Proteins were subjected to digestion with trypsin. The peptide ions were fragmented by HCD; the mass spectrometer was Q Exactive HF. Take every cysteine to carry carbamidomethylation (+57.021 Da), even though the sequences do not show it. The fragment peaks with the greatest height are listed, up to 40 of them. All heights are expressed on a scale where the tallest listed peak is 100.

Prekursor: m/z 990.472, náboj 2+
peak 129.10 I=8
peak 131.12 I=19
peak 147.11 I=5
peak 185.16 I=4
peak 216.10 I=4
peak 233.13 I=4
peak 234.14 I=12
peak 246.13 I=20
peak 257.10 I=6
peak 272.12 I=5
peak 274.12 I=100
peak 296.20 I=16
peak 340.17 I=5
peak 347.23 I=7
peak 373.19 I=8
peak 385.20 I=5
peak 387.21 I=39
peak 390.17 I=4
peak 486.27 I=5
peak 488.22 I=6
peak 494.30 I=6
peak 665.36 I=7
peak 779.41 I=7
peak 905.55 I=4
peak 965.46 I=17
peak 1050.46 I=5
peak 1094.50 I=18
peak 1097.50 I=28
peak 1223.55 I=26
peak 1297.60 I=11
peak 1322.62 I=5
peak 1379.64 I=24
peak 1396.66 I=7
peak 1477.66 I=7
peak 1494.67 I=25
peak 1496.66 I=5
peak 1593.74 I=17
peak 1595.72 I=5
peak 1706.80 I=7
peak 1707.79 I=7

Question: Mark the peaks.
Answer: y1 147.11, y2 234.14, y3 347.23, y4 494.30, y6 665.36, y7 779.41, y9 965.46, y10 1094.50, y11 1223.55, y12 1322.62, y13 1379.64, y14 1494.67, y15 1593.74, y16 1706.80, b2 274.12, b3 387.21, b4 486.27, y1-H2O 129.10, a2 246.13, internal VDG 272.12, internal CIV 373.19, internal IVDG 385.20, internal CIVD 488.22

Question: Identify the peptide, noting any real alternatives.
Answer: ICIVDGVEEGENGNFLSK
Reliability: 0.99

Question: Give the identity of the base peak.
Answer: m/z 274.12 is identified as b2, representing the first 2 residues (IC), charge 1+.